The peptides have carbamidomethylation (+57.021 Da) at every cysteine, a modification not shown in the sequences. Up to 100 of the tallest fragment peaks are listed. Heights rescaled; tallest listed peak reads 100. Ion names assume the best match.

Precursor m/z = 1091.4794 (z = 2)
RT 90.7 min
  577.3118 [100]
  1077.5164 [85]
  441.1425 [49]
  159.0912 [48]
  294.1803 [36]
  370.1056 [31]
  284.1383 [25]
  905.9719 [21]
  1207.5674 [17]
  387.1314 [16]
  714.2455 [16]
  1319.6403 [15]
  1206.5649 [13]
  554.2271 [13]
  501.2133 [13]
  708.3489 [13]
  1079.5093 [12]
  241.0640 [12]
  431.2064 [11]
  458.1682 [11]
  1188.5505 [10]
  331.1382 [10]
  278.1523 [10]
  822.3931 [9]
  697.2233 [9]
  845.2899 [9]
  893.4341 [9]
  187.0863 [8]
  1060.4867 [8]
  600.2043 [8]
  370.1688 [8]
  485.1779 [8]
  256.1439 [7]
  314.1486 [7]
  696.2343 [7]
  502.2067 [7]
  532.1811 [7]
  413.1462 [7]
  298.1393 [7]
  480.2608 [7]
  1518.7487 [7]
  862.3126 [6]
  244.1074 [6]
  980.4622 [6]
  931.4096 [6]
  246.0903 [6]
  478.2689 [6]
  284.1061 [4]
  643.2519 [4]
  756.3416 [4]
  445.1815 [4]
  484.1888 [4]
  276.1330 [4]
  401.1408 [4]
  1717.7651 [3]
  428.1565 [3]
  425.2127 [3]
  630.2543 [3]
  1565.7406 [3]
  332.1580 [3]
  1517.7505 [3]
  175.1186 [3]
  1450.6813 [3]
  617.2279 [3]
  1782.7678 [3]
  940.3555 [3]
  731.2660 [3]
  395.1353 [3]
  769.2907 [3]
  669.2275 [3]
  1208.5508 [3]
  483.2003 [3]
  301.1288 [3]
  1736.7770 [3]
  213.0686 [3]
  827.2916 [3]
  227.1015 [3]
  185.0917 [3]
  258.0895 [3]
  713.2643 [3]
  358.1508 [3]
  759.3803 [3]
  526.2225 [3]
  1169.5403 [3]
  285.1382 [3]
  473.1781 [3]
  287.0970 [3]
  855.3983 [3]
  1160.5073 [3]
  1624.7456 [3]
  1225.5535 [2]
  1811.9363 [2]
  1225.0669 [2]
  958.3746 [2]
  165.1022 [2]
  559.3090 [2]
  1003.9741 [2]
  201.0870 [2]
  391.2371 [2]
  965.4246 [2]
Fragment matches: Imm-W at 159.0912, internal PS at 185.0917, internal EP at 227.1015, internal GW at 244.1074, internal NM at 246.0903, internal PW-CO at 256.1439, internal PW at 284.1383, internal NGD at 287.0970, y(2) at 294.1803, internal WN at 301.1288, b(3) at 331.1382, internal GWN at 358.1508, internal PSAN at 370.1688, internal NGDN at 401.1408, b(4)-NH3 at 428.1565, internal PWF at 431.2064, b(4) at 445.1815, internal WNGD at 473.1781, y(3) at 480.2608, b(5)-H2O at 484.1888, b(5)-NH3 at 485.1779, internal PSANM at 501.2133, b(5) at 502.2067, y(4) at 577.3118, b(6)-NH3 at 600.2043, b(6) at 617.2279, y(5) at 708.3489, b(7)-H2O at 713.2643, b(7)-NH3 at 714.2455, b(7) at 731.2660, y(6) at 822.3931, b(8)-NH3 at 845.2899, b(8) at 862.3126, y(7) at 893.4341, b(9)-NH3 at 958.3746, y(8) at 980.4622, y(9)-NH3 at 1060.4867, y(9) at 1077.5164, y(10)-H2O at 1188.5505, y(10) at 1206.5649, y(10) isotope at 1207.5674, y(11) at 1319.6403, y(12) at 1450.6813, y(15) at 1736.7770
Possible peptides:
  SGWNGDNMLEPSANMPWFK at M+1 [0.90]
Modified residues: none | Matched intensity: 62% | Neutral mass: 2180.944 Da (M+1 peak) | Order not shown by the fragments: S1-W3, F18-K19

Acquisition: The sample comes from Homo sapiens. Sample conditions: clinical group: rheumatoid arthritis; material: CD4+ T cells; treatment: tocilizumab; time: 4 months; method: LC-MS/MS Q Exactive. Spectra were acquired by HCD fragmentation.